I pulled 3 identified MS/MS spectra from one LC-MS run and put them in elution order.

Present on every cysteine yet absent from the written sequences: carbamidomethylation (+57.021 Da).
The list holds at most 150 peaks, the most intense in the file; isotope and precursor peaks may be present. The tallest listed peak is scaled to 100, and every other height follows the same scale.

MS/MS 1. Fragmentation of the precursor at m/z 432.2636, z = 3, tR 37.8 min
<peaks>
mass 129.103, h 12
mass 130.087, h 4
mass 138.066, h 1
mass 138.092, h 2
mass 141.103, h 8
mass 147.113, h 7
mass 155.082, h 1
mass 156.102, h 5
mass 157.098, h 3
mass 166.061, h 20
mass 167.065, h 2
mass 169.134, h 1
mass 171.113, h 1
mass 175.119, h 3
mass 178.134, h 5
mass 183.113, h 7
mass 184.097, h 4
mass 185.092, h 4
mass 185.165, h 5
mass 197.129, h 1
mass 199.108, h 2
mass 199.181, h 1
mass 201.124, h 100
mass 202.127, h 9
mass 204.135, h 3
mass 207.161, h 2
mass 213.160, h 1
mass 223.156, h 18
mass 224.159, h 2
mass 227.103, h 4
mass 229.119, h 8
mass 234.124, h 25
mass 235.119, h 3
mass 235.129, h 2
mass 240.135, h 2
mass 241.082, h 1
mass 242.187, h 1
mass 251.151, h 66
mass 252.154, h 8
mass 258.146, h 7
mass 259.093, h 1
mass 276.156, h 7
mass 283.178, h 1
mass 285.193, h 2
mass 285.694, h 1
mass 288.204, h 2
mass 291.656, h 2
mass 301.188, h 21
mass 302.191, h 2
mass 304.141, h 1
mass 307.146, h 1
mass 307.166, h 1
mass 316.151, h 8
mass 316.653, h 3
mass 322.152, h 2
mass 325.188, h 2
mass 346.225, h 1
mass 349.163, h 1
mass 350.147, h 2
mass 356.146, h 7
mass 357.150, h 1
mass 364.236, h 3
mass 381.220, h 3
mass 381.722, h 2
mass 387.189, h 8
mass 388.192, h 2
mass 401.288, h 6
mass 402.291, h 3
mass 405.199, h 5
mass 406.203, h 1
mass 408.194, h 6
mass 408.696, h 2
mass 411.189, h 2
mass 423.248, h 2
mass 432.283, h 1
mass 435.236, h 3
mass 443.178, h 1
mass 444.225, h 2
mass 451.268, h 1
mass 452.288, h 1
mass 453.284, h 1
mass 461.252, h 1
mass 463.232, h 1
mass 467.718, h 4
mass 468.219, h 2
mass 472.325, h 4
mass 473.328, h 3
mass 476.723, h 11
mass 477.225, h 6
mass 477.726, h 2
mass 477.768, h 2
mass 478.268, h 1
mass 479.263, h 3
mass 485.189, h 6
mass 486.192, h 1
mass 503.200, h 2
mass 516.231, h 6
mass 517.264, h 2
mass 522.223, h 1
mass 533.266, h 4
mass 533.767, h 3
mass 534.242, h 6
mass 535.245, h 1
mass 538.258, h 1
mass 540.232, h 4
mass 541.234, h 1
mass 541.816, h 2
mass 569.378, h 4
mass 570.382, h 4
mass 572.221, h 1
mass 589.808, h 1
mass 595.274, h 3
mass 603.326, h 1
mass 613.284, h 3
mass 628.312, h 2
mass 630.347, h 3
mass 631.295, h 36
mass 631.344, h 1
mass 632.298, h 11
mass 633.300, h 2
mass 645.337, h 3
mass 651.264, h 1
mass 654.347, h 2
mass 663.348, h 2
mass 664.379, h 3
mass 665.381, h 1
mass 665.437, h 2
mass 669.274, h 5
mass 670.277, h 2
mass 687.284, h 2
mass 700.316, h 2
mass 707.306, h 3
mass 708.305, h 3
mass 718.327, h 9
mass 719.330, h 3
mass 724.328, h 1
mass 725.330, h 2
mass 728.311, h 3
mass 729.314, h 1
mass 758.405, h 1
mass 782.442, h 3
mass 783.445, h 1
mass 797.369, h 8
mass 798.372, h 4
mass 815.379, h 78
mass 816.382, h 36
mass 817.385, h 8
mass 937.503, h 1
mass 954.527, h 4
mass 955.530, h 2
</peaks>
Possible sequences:
1. VLKPVQLTDPGK: 90%
Peak identities:
m/z 129.103: y1-H2O
m/z 130.087: y1-NH3
m/z 147.113: y1
m/z 185.165: a2
m/z 204.135: y2
m/z 213.160: b2
m/z 283.178: y3-H2O
m/z 301.188: y3
m/z 302.191: y3 isotope
m/z 307.166: y6-NH3++
m/z 477.768: y9++
m/z 478.268: y9++ isotope
m/z 517.264: y5
m/z 541.816: y10++
m/z 630.347: y6
m/z 665.437: b6
m/z 758.405: y7
m/z 937.503: y9-NH3
m/z 954.527: y9
m/z 955.530: y9 isotope
Another precursor seems to contribute: DLLHPSPEEEK, charge 3, m/z 431.88; its peaks: b2 229.119, y2 276.156, y3 405.199, b4 479.263, y4 534.242, y5 631.295, b6 663.348, y6 718.327, y7 815.379

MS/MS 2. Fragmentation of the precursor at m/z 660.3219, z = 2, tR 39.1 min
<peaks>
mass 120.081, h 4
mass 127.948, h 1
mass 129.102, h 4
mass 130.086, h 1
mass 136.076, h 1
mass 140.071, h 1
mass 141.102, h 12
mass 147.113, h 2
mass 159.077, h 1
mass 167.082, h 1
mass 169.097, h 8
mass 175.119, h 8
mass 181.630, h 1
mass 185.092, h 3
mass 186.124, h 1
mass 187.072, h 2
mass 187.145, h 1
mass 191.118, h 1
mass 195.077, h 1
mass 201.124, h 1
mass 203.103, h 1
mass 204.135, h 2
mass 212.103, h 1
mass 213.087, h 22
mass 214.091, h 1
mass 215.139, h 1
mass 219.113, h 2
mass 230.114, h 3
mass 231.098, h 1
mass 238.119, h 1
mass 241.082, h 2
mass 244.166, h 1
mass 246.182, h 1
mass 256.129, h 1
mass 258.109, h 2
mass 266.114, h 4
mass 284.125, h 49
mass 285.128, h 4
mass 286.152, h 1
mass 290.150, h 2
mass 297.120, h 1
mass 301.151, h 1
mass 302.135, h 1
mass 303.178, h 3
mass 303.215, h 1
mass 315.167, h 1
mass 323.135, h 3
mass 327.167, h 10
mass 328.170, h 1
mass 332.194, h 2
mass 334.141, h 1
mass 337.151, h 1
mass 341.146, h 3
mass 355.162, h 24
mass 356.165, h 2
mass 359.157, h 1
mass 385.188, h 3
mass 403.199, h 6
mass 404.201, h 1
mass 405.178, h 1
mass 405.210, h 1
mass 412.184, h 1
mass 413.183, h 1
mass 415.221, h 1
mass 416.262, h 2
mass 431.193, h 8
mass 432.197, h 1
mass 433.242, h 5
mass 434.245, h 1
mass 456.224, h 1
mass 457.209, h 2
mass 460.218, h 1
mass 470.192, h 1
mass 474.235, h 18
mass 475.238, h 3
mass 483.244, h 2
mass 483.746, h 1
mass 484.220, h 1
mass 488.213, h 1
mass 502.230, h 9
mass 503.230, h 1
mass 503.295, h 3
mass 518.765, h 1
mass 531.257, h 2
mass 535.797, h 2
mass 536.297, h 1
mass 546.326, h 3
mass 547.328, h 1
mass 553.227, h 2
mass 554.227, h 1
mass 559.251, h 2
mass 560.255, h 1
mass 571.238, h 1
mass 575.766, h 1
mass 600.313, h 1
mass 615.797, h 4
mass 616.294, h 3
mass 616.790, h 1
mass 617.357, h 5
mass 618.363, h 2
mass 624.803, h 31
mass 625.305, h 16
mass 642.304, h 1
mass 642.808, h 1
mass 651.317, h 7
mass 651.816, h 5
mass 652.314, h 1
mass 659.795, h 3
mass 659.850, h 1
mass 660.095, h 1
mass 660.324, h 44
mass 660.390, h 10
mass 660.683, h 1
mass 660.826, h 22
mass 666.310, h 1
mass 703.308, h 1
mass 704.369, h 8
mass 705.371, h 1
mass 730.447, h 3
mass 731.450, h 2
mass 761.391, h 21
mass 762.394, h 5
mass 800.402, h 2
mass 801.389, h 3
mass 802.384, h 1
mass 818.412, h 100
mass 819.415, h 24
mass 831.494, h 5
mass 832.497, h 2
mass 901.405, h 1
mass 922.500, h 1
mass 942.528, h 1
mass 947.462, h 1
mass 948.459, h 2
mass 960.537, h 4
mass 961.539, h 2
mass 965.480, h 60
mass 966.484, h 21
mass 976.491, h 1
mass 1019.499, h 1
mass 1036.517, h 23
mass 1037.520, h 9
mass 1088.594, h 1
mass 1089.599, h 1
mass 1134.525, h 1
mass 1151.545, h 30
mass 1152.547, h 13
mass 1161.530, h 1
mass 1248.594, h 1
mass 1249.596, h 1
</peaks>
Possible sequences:
1. APDAFGGSNSLQR: 99%
Peak identities:
m/z 120.081: immonium F
m/z 141.102: a2
m/z 159.077: internal DA-CO
m/z 169.097: b2
m/z 175.119: y1
m/z 185.092: internal PD-CO
m/z 187.072: internal DA
m/z 191.118: internal AF-CO
m/z 201.124: internal SL
m/z 213.087: internal PD
m/z 214.091: internal PD isotope
m/z 219.113: internal AF
m/z 256.129: a3
m/z 266.114: b3-H2O
m/z 284.125: b3
m/z 285.128: b3 isotope
m/z 286.152: y2-NH3
m/z 303.178: y2
m/z 315.167: internal NSL
m/z 327.167: a4
m/z 328.170: a4 isotope
m/z 334.141: internal DAF
m/z 337.151: b4-H2O
m/z 355.162: b4
m/z 356.165: b4 isotope
m/z 416.262: y3
m/z 431.193: internal PDAF
m/z 432.197: internal PDAF isotope
m/z 474.235: y9-H2O++
m/z 483.244: y9++
m/z 483.746: y9++ isotope
m/z 484.220: b5-H2O
m/z 488.213: internal PDAFG
m/z 502.230: b5
m/z 503.230: b5 isotope
m/z 503.295: y4
m/z 518.765: y10++
m/z 531.257: a6
m/z 559.251: b6
m/z 560.255: b6 isotope
m/z 600.313: y5-NH3
m/z 615.797: y12-H2O++
m/z 616.294: y12-H2O++ isotope
m/z 624.803: y12++
m/z 625.305: y12++ isotope
m/z 651.317: parent-H2O++
m/z 651.816: parent-H2O++ isotope
m/z 652.314: parent-H2O++ 2nd isotope
m/z 660.324: parent++
m/z 660.826: parent++ isotope
m/z 703.308: b8
m/z 704.369: y6
m/z 705.371: y6 isotope
m/z 761.391: y7
m/z 762.394: y7 isotope
m/z 800.402: y8-H2O
m/z 801.389: y8-NH3
m/z 818.412: y8
m/z 819.415: y8 isotope
m/z 947.462: y9-H2O
m/z 948.459: y9-NH3
m/z 965.480: y9
m/z 966.484: y9 isotope
m/z 1019.499: y10-NH3
m/z 1036.517: y10
m/z 1037.520: y10 isotope
m/z 1134.525: y11-NH3
m/z 1151.545: y11
m/z 1152.547: y11 isotope
m/z 1248.594: y12
m/z 1249.596: y12 isotope

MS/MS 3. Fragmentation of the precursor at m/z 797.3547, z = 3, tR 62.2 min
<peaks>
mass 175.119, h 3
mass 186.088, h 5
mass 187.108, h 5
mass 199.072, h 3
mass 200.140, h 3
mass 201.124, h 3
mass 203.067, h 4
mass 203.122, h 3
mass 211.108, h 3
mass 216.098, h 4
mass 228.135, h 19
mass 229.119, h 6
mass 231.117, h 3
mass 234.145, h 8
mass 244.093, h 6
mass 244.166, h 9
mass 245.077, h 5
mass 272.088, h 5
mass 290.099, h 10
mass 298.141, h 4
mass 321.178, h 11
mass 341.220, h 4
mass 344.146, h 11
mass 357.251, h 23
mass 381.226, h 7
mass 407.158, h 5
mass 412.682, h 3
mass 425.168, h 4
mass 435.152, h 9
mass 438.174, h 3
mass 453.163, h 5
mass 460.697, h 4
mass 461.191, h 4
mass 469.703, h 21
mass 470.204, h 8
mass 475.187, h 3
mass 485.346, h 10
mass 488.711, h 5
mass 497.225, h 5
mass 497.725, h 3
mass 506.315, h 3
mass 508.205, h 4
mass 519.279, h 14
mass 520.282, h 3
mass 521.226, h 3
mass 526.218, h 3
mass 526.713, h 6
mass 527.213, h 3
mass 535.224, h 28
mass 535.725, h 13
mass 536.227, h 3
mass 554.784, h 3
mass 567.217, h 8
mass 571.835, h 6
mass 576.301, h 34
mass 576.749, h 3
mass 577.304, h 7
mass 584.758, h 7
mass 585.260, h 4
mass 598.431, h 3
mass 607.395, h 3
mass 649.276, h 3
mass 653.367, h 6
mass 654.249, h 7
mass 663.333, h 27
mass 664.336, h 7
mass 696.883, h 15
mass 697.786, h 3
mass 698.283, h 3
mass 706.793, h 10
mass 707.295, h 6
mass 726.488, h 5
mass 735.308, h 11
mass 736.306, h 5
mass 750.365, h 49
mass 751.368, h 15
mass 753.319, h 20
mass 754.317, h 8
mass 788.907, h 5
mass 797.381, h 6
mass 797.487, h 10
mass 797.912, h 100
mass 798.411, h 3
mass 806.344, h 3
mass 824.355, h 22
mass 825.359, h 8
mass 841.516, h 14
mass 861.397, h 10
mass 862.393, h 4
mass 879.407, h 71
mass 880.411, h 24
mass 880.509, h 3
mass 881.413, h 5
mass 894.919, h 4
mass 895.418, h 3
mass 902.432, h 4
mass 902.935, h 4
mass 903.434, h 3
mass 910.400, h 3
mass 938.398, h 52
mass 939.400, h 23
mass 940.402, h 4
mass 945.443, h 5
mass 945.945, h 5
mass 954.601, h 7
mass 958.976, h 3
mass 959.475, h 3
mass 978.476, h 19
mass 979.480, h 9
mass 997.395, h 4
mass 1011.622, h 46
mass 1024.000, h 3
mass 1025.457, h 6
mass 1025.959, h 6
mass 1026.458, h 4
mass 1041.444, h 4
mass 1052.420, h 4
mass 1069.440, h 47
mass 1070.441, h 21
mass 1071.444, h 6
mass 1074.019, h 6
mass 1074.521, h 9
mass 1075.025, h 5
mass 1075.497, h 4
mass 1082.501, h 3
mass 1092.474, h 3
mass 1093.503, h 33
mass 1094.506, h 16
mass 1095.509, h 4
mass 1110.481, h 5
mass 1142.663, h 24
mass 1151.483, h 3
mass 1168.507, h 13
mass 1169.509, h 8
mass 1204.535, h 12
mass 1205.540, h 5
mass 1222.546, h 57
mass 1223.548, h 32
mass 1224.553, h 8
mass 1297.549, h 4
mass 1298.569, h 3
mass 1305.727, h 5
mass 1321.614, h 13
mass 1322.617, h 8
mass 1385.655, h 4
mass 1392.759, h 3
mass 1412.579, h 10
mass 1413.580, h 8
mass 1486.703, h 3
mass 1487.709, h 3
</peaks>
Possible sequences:
1. ADHNESVANMVEDVESSGPTSSK: 99%
Peak identities:
m/z 186.088: internal AN
m/z 187.108: internal SV
m/z 201.124: internal VE-CO
m/z 203.122: internal MV-CO
m/z 211.108: internal VE-H2O
m/z 216.098: internal NE-CO
m/z 229.119: internal VE
m/z 231.117: internal MV
m/z 234.145: y2
m/z 244.093: internal NE
m/z 245.077: internal ED
m/z 321.178: y3
m/z 344.146: internal VED
m/z 412.682: b8++
m/z 438.174: b4
m/z 460.697: b9-H2O++
m/z 461.191: b9-NH3++
m/z 469.703: b9++
m/z 470.204: b9++ isotope
m/z 475.187: internal MVED
m/z 519.279: y5
m/z 520.282: y5 isotope
m/z 526.218: b10-H2O++
m/z 526.713: b10-NH3++
m/z 527.213: b10-NH3++ isotope
m/z 535.224: b10++
m/z 535.725: b10++ isotope
m/z 536.227: b10++ 2nd isotope
m/z 567.217: b5
m/z 576.301: y6
m/z 577.304: y6 isotope
m/z 584.758: b11++
m/z 585.260: b11++ isotope
m/z 649.276: b12++
m/z 654.249: b6
m/z 663.333: y7
m/z 664.336: y7 isotope
m/z 697.786: b13-H2O++
m/z 698.283: b13-NH3++
m/z 706.793: b13++
m/z 707.295: b13++ isotope
m/z 735.308: b7-H2O
m/z 736.306: b7-H2O isotope
m/z 750.365: y8
m/z 751.368: y8 isotope
m/z 753.319: b7
m/z 754.317: b7 isotope
m/z 806.344: b8-H2O
m/z 824.355: b8
m/z 825.359: b8 isotope
m/z 861.397: y9-H2O
m/z 862.393: y9-H2O isotope
m/z 879.407: y9
m/z 880.411: y9 isotope
m/z 881.413: y9 2nd isotope
m/z 910.400: a9
m/z 938.398: b9
m/z 939.400: b9 isotope
m/z 940.402: b9 2nd isotope
m/z 978.476: y10
m/z 979.480: y10 isotope
m/z 1025.457: y20-NH3++
m/z 1025.959: y20-NH3++ isotope
m/z 1026.458: y20-NH3++ 2nd isotope
m/z 1041.444: a10
m/z 1052.420: b10-NH3
m/z 1069.440: b10
m/z 1070.441: b10 isotope
m/z 1071.444: b10 2nd isotope
m/z 1075.497: y11-H2O
m/z 1093.503: y11
m/z 1094.506: y11 isotope
m/z 1095.509: y11 2nd isotope
m/z 1151.483: b11-NH3
m/z 1168.507: b11
m/z 1169.509: b11 isotope
m/z 1204.535: y12-H2O
m/z 1205.540: y12-H2O isotope
m/z 1222.546: y12
m/z 1223.548: y12 isotope
m/z 1224.553: y12 2nd isotope
m/z 1297.549: b12
m/z 1321.614: y13
m/z 1322.617: y13 isotope
m/z 1412.579: b13
m/z 1413.580: b13 isotope
Another precursor seems to contribute: SDSYMGLDQIKPLK, charge 2, m/z 797.91; its peaks: b2 203.067, b3 290.099, y3 357.251, b4 453.163, y4 485.346, y5 598.431, y6 726.488, y7 841.516, y8 954.601, b9 997.395, y9 1011.622, b10 1110.481, y10 1142.663, y11 1305.727, y12 1392.759

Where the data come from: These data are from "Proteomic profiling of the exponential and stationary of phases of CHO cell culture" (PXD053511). This sample is of Cricetulus griseus origin. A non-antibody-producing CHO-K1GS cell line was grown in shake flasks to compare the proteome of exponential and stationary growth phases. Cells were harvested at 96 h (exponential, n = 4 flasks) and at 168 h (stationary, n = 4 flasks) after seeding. Cells treated briefly with cycloheximide, pelleted, RIPA lysis with sonication, semi-automated SP3 tryptic digestion; nano-LC C18 (50 cm PepMap) 140 min gradient, Orbitrap Eclipse positive-mode DDA with HCD, Orbitrap MS2. The enzyme used for digestion was trypsin. Spectra from Orbitrap Eclipse, fragmentation method HCD.